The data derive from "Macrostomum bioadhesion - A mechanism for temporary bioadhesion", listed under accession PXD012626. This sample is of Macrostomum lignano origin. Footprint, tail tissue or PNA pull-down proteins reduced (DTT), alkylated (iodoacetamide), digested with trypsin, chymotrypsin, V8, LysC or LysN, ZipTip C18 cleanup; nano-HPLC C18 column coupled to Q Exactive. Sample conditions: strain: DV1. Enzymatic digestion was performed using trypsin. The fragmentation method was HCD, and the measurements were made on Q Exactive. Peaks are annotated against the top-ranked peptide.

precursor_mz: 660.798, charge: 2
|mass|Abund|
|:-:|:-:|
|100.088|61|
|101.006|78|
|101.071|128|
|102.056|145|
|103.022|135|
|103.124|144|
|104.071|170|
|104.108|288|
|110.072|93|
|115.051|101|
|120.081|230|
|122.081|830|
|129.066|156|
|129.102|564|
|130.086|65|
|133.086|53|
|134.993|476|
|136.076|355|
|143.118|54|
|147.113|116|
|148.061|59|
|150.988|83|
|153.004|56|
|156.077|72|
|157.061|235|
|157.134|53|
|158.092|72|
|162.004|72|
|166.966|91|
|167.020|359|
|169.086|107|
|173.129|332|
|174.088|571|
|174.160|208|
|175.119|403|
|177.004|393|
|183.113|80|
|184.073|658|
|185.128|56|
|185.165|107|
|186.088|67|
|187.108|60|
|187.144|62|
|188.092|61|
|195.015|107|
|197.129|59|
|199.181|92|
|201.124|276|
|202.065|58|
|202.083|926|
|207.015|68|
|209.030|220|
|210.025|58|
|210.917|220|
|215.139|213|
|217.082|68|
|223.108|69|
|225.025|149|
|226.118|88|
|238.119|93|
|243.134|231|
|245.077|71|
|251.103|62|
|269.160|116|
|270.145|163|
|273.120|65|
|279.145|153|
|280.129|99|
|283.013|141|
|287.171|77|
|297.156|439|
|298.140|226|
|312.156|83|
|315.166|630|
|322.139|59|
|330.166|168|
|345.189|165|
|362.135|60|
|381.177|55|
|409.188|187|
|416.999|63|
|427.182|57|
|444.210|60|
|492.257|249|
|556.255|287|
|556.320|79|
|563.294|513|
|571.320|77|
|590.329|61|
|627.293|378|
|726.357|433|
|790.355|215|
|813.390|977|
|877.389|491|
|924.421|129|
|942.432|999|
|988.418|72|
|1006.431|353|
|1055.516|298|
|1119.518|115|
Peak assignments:
ion	m/z
y8-CH4SO	942.432
y7-CH4SO	813.390
b2	202.083
b2-H2O	184.073
b3	315.166
a2	174.088
y5-CH4SO	563.294
y7	877.389
b3-H2O	297.156
y6-CH4SO	726.357
y1	175.119
y5	627.293
imm. Y	136.076
y8	1006.431
y9-CH4SO	1055.516
y4	556.255
y4-CH4SO	492.257
imm. F	120.081
b3-NH3	298.140
y6	790.355
y3	409.188
int. SLE	330.166
y3-CH4SO	345.189
imm. E	102.056
y9	1119.518
int. SLE-H2O	312.156
a3	287.171
y8-H2O	988.418
y1-NH3	158.092
b4	444.210
int. SYA	322.139
b4-NH3	427.182
Peptide: NSLESYAFSM(ox)R
Estimated probability: 99%
Modified residues: oxidation on M10
Chemical formula: C56H85N15O20S
Cleavages seen: 8 of 10
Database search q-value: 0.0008